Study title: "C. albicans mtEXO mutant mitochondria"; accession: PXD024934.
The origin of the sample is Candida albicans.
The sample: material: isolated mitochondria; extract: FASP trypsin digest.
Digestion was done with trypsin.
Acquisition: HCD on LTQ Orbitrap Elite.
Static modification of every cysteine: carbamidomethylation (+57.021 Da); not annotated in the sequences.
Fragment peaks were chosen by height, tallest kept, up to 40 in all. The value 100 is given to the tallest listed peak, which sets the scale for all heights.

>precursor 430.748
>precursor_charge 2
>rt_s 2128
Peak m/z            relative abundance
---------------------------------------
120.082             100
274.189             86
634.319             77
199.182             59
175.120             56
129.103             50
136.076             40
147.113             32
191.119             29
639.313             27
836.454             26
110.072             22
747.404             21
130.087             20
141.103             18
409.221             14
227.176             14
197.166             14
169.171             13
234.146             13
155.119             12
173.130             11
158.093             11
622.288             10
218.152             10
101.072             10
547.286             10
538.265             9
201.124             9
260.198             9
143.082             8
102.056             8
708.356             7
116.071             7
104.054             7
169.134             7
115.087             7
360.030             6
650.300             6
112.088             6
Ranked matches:
- ILSTGDVR - 0.99
Modified residues: none
Monoisotopic mass: 859.4763 Da
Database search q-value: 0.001
Protein: inorganic diphosphatase (CAALFM_C109440WA, Q5APF8)
Residues: 168-175
Species: Candida albicans
Neutral mass: 859.481 Da
Residues the ladder does not order: T4-D6
Annotation: 175.120 is y1 | 274.189 is y2 | 547.286 is y5 | 634.319 is y6 | 747.404 is y7 | 227.176 is b2 | 158.093 is y1-NH3 | 199.182 is a2 | 112.088 is immonium R-NH3